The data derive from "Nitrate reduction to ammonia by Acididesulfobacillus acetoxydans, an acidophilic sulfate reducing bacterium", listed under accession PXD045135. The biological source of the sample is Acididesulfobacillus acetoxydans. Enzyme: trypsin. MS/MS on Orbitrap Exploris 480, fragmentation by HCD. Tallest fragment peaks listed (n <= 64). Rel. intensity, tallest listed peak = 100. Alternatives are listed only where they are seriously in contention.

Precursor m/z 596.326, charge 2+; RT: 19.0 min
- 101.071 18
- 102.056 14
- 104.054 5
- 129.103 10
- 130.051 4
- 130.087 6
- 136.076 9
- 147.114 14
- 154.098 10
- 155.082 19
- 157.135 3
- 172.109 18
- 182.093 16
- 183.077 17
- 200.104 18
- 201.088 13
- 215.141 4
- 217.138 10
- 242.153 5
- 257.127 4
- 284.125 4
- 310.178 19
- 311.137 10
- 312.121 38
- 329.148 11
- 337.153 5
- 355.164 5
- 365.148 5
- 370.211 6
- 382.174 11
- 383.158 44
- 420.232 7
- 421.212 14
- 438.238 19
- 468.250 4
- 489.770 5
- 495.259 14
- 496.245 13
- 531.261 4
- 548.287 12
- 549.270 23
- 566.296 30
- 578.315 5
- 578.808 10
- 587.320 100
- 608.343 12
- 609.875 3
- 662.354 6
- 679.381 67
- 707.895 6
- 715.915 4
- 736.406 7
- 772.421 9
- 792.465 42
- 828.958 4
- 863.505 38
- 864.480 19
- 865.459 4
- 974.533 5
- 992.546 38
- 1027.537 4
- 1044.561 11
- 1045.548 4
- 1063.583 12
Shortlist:
1. QAEALLQQYK	0.99
PTMs: none | Molecular formula: C53H86N14O17 | Backbone bonds with an ion: 9 of 9 | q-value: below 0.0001
Fragment annotation: 587.320: p-H2O²⁺; 679.381: y5; 383.158: b4-NH3; 792.465: y6; 312.121: b3-NH3; 863.505: y7; 992.546: y8; 566.296: y4; 549.270: y4-NH3; 310.178: y2; 438.238: y3; 172.109: a2; 200.104: b2; 101.071: a1; 183.077: b2-NH3; 182.093: b2-H2O; 102.056: imm. E; 147.114: y1; 421.212: y3-NH3; 495.259: b5-H2O; 496.245: b5-NH3; 201.088: internal AE; 608.343: b6-H2O; 548.287: y4-H2O; 1063.583: y9; 329.148: b3; 382.174: b4-H2O; 311.137: b3-H2O; 129.103: y1-H2O; 136.076: imm. Y; 736.406: b7-H2O; 130.087: y1-NH3; 370.211: internal LQQ; 662.354: y5-NH3; 974.533: y8-H2O; 242.153: internal LQ; 257.127: internal QQ